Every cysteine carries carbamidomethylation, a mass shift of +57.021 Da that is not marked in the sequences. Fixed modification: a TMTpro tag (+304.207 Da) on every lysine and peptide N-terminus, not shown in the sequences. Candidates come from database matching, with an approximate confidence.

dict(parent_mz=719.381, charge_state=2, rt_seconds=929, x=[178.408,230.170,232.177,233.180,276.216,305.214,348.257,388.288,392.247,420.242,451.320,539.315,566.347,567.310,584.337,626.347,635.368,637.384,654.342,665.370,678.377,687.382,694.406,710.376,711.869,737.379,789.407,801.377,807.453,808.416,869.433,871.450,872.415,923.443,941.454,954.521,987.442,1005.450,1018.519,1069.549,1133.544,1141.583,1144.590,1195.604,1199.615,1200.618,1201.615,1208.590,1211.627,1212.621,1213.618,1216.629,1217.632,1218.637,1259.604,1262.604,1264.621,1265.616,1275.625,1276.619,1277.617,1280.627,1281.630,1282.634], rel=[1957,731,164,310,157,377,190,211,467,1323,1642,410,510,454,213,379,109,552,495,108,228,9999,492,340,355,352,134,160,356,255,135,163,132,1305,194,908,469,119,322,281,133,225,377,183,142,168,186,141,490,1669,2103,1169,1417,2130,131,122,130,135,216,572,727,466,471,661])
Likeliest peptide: DFSM[Oxidation]ADK, very strong, 99%
PTMs: oxidation on M4
Chemical formula: C50[13C]14H102N10[15N]4O20S
Monoisotopic mass: 1436.7467 Da
Share of listed intensity explained: 51%
Bond coverage: 6 of 6
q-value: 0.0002
Protein match: Coatomer subunit beta' (COPB2, P35606)
Residues: 602-608
Protein's organism: Homo sapiens
Residues whose order the peaks leave open: none
Ion assignments: [(451.320, "y1"), (566.347, "y2"), (637.384, "y3"), (871.450, "y5"), (1018.519, "y6"), (420.242, "b1"), (567.310, "b2"), (654.342, "b3"), (801.377, "b4"), (872.415, "b5"), (987.442, "b6"), (807.453, "y5-CH4SO"), (954.521, "y6-CH4SO"), (737.379, "b4-CH4SO"), (808.416, "b5-CH4SO"), (923.443, "b6-CH4SO"), (392.247, "a1"), (539.315, "a2"), (626.347, "a3"), (687.382, "prec-CH4SO++"), (710.376, "prec-H2O++"), (305.214, "tag ion")]

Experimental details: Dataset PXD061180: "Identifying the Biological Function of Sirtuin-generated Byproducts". The sample comes from Homo sapiens. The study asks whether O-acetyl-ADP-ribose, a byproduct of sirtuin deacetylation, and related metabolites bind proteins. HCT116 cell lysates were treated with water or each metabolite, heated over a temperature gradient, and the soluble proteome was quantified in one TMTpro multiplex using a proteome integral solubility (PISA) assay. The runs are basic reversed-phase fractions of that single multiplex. The sample: strain: HCT116; material: cell lysate; extract: soluble fraction after 48-58 °C heat gradient; multiplexed treatments: water control, O-acetyl-ADP-ribose, ADP-ribose, nicotinamide, NAD, AMP (1 mM each). Enzymatic digestion was performed using trypsin. Acquisition: HCD on Orbitrap Fusion Lumos.